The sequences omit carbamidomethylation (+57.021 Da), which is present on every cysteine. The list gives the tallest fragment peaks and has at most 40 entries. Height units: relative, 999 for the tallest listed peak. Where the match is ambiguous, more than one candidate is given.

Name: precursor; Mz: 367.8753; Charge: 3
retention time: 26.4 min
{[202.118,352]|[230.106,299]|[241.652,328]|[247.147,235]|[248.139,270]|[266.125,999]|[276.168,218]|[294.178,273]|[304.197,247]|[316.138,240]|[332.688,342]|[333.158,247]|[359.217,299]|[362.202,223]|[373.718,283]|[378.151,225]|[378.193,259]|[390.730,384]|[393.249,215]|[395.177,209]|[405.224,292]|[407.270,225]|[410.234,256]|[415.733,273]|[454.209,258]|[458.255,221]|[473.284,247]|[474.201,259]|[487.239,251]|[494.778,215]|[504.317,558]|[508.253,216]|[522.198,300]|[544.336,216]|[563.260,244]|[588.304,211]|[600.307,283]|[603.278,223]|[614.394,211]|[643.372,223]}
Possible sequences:
1) HQFGKPLFK | 0.95
PTMs: none
Cleavages seen: 4 of 8
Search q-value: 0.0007
Neutral mass: 1100.604 Da
Order not fixed by the main ion series: H1-Q2, F3-K5, F8-K9
Ion assignments:
- b2, 266.125
- y2, 294.178
- int. QFG, 333.158
- prec-NH3+++, 362.202
- b3-H2O, 395.177
- y3, 407.270
- y7-NH3++, 410.234
- y4, 504.317

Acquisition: organism=Candidatus Lokiarchaeum ossiferum. Sample conditions: material: formaldehyde-crosslinked cell lysate; treatment: anti-Lokiactin antibody pull-down; extract: immunoprecipitation, on-bead digest. Peptides were generated by digestion with trypsin. Run on timsTOF HT.